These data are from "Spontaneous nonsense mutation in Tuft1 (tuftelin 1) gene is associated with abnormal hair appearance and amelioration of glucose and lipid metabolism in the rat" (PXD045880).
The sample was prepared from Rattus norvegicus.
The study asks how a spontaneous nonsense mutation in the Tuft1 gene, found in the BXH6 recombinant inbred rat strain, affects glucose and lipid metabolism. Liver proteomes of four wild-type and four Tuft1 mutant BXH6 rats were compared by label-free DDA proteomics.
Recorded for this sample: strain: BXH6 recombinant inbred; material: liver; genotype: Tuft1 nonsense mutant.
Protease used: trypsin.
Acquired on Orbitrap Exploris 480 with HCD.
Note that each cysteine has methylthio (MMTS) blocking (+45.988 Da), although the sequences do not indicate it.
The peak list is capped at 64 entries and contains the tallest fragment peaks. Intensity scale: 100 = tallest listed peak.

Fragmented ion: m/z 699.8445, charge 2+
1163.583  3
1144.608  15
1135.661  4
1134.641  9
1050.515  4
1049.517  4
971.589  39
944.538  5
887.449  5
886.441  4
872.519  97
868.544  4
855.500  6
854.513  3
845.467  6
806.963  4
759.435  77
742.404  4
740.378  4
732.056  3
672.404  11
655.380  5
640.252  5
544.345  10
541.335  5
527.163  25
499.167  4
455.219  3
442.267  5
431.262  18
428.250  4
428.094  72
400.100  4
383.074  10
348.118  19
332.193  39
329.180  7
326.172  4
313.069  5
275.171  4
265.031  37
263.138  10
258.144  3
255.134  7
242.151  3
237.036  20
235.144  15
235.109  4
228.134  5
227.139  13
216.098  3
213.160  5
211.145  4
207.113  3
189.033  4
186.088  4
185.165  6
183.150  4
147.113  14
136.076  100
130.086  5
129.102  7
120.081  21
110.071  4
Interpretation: DCYVLSQLVGQK 99%
PTMs: only the fixed ones
Calculated monoisotopic mass: 1397.6683 Da
Error: +4.4 ppm
Matched intensity: 80%
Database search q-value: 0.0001
Source protein: Arsenite methyltransferase (As3mt, Q8VHT6)
Protein positions: 84-95
Measured neutral mass: 1397.674 Da
Residues whose order the peaks leave open: D1-C2
Explained peaks:
1163.583  3 n/a
1144.608  15 n/a
1135.661  4 n/a
1134.641  9 y10
1050.515  4 n/a
1049.517  4 n/a
971.589  39 y9
944.538  5 n/a
887.449  5 n/a
886.441  4 n/a
872.519  97 y8
868.544  4 n/a
855.500  6 y8-NH3
854.513  3 y8-H2O
845.467  6 n/a
806.963  4 n/a
759.435  77 y7
742.404  4 y7-NH3
740.378  4 n/a
732.056  3 n/a
672.404  11 y6
655.380  5 y6-NH3
640.252  5 b5
544.345  10 y5
541.335  5 n/a
527.163  25 b4
499.167  4 a4
455.219  3 n/a
442.267  5 int LSQL
431.262  18 y4
428.250  4 y8-NH3 2+
428.094  72 b3
400.100  4 a3
383.074  10 n/a
348.118  19 n/a
332.193  39 y3
329.180  7 int LSQ
326.172  4 n/a
313.069  5 int CY
275.171  4 y2
265.031  37 b2
263.138  10 int YV
258.144  3 y2-NH3
255.134  7 n/a
242.151  3 int QL
237.036  20 a2
235.144  15 int YV-CO
235.109  4 n/a
228.134  5 n/a
227.139  13 n/a
216.098  3 int SQ
213.160  5 int VL
211.145  4 n/a
207.113  3 n/a
189.033  4 n/a
186.088  4 int GQ
185.165  6 int VL-CO
183.150  4 n/a
147.113  14 y1
136.076  100 immonium Y
130.086  5 y1-NH3
129.102  7 y1-H2O
120.081  21 n/a
110.071  4 n/a